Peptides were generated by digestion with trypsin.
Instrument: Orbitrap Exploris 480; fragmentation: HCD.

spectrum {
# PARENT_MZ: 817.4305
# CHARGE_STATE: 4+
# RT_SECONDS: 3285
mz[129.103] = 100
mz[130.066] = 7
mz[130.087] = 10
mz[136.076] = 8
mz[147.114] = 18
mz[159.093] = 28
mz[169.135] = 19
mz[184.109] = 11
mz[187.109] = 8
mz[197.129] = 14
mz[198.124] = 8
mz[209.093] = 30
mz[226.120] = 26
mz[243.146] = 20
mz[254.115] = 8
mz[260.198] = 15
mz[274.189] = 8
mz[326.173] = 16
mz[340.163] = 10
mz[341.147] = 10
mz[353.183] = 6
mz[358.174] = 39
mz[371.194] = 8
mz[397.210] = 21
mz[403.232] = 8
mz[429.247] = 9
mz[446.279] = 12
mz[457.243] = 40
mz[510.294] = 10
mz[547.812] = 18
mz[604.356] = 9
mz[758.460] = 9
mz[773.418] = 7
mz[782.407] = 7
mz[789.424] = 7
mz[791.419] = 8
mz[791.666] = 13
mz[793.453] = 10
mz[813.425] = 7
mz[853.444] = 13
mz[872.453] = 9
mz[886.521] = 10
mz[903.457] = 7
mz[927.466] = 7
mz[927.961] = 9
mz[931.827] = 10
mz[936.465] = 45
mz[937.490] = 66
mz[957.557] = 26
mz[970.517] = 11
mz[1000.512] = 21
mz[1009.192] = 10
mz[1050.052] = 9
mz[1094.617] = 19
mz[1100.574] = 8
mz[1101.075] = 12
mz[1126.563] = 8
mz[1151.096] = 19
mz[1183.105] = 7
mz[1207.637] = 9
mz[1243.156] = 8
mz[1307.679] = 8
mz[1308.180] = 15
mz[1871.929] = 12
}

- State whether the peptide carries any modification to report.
  Yes, record carbamidomethylation on C16 and deamidation on N17.

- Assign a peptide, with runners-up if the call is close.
  NKDVPVEALTTVKPYC(cam)N(deam)EIHAQAQLWLK
P(correct): 0.95

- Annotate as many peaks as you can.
  129.10 (y1-H2O+); 130.09 (y1-NH3+); 136.08 (immonium Y); 147.11 (y1+); 159.09 (immonium W); 169.14 (internal VP-CO); 197.13 (internal VP); 226.12 (b2-NH3+); 243.15 (b2+); 260.20 (y2+); 326.17 (internal PVE); 340.16 (b3-H2O+); 341.15 (b3-NH3+); 358.17 (b3+); 397.21 (internal PVEA); 429.25 (y3-NH3+); 446.28 (y3+); 457.24 (b4+); 510.29 (internal PVEAL); 547.81 (y9++); 604.36 (y10++); 758.46 (y6+); 782.41 (b7+); 853.44 (b8+); 886.52 (y7+); 903.46 (b24+++); 927.47 (y15-H2O++); 927.96 (y15-H2O++ isotope); 936.47 (y15++); 937.49 (y24+++); 957.56 (y8+); 970.52 (y25+++); 1000.51 (y16++); 1050.05 (y17++); 1094.62 (y9+); 1100.57 (y18++); 1101.08 (y18++ isotope); 1151.10 (y19++); 1207.64 (y20++); 1243.16 (y21++); 1307.68 (y22++); 1308.18 (y22++ isotope); 1871.93 (y15+)

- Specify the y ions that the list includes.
  y1, y2, y3, y6, y7, y8, y9, y10, y15, y16, y17, y18, y19, y20, y21, y22, y24 and y25.

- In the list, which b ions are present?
  b2, b3, b4, b7, b8 and b24.

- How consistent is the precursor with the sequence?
  Theoretical m/z 817.4274; mass error +3.8 ppm.